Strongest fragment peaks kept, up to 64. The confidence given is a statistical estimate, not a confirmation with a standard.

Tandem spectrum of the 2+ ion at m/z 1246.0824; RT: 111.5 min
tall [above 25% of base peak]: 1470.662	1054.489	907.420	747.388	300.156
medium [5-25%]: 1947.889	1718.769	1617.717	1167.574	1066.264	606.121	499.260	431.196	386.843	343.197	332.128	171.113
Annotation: 747.388 [y7]; 907.420 [y8]; 1054.489 [y9]; 1167.574 [y10]; 1470.662 [y13]; 1617.717 [y14]; 1718.769 [y15]; 1947.889 [y17]; 171.113 [b2]; 300.156 [b3]; 431.196 [b4]; 332.128 [internal-AEM]; 343.197 [internal-ITQ]
Hits:
- VAEMITQTFGDMLFC(cam)PSSESLK [confident, 99%]
PTMs: carbamidomethylation on C15 | Formula: C108H171N25O36S3 | Monoisotopic mass: 2490.1481 Da | Precursor mass error: +0.9 ppm | Intensity explained: 94% | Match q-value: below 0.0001 | Source protein: Phosphoinositide phospholipase C (KK1_020083, A0A151U975) | Residues: 743-764 | Stretches of unproven order: V1-A2, T6-Q7, G10-M12, P16-K22

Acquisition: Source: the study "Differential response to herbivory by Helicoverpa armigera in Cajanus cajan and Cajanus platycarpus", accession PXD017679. Taxonomy: Cajanus cajan. Experimental condition: material: leaf. The proteins underwent trypsin digestion. Mass spectrometer: Q Exactive HF.